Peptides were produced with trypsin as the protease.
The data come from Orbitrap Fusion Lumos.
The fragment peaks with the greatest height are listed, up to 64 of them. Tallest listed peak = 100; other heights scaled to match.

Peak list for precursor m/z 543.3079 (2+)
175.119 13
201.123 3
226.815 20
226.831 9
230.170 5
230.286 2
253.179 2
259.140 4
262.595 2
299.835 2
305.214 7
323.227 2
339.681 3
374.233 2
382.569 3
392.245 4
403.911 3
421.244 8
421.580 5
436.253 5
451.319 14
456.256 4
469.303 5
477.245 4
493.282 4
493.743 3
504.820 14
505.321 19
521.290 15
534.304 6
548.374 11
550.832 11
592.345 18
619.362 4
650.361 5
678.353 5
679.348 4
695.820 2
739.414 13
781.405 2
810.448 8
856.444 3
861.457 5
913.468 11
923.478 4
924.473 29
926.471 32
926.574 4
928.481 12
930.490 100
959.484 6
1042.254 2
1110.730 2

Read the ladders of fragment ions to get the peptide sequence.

The uncharged mass of the precursor at m/z 543.3079 (2+) is 1084.601 Da.

In the b series, reading runs from the N-terminus and begins at a proton (1.007):
b1 436.253: +435.246 = M with the terminal +304.21
b2 493.282: +57.029 = G
b3 592.345: +99.063 = V
b4 739.414: +147.069 = F
b5 810.448: +71.034 = A
Subtract the last b ion from the whole peptide (MH+, less water): 257.15 = perhaps R + T (order unknown)

Together the steps give [TMTpro]-MGVFA[gap 257.15], with each open stretch written as its mass.

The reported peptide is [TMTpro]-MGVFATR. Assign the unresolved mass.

TR weighs 257.149, for the gap of 257.15.
The peptide's calculated mass is 1084.602 Da.

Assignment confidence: 0.99
Ions assigned:
  592.345 b3+
  739.414 b4+
  175.119 y1+
  810.448 b5+
  305.214 intact tag
  534.304 parent-H2O++
  650.361 y6+
  436.253 b1+
  259.140 y2-NH3+
  493.282 b2+
  477.245 y4-NH3+